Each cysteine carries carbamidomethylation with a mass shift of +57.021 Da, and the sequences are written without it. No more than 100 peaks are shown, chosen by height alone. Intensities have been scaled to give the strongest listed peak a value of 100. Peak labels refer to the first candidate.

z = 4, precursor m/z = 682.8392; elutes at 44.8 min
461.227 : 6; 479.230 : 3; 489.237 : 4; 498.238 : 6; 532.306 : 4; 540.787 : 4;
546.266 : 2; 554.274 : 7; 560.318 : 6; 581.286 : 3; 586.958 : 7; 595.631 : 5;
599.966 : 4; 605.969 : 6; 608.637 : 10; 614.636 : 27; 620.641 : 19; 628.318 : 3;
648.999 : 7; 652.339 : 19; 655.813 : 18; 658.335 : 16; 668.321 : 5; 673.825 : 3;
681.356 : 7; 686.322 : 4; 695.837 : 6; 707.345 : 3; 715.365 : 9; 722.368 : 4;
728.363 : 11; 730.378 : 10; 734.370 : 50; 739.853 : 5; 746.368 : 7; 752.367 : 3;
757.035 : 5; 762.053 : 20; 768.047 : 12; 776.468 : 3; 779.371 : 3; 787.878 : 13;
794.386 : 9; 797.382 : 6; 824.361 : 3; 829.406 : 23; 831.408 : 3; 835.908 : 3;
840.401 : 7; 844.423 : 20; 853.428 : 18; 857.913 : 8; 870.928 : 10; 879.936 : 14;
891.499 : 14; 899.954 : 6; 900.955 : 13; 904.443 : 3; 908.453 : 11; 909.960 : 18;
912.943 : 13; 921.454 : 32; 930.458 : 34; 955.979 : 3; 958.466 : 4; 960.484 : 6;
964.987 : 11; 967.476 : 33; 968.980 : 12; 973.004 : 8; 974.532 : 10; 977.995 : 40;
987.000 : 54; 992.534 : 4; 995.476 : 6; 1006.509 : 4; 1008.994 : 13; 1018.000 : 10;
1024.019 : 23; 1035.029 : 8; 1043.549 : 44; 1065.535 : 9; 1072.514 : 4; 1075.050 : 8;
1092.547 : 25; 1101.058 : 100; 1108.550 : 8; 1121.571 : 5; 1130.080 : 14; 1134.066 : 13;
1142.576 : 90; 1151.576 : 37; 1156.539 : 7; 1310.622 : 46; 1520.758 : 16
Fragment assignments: b(6) at 686.322, b(9) +ATH at 995.476, b(9)^2 at 498.238, b(10) +L at 1108.550, b(12) +SD at 1310.622, b(12)^2 at 655.813, b(14) +PL at 1520.758, b(15)^2 +H at 829.406, b(16)^2 +T at 879.936, b(16)^3 at 586.958, b(17)^2 +T at 930.458, b(17)^3 at 620.641, b(18)^2 +I at 987.000, b(18)^3 at 658.335, b(19)^2 +I at 1043.549, b(20)^2 +D at 1101.058, b(20)^3 at 734.370, b(21)^2 +T at 1151.576, b(21)^3 at 768.047, y(12)-18^2 at 652.339, b(5)-17 at 479.230, b(6)-18 at 668.321, b(8)-18 at 840.401, b(9)-18^2 at 489.237, b(10)-17^2 at 546.266, b(13)-17^2 at 695.837, b(14)-17^2 at 752.367, b(16)-18^2 at 870.928, b(17)-18^2 at 921.454, b(18)-18^2 at 977.995, b(19)-17^2 at 1035.029, b(20)-17^2 at 1092.547, b(21)-18^2 at 1142.576, a(9) at 967.476
Candidate: GPLNNW(kyn)ATHLSDPLHTTIIDTFSSS (prob. 85%)
Modifications: oxidation to kynurenine on W6
Formula: C120H182N32O41
Theoretical neutral mass: 2727.3140 Da
Explained intensity: 61%
Bond coverage: 12 of 24
Observed mass: 2727.328 Da
Stretches of unproven order: G1-W6, A7-H9, S11-D12, P13-L14, F22-S25

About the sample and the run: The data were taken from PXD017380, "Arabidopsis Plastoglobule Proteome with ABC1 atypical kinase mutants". The sample analysed here came from Arabidopsis thaliana. Sample conditions: strain: Col-0; time: 2.5 weeks growth; medium: soil, 16 hour photoperiod. enzyme=trypsin. The instrument in this experiment was Q Exactive.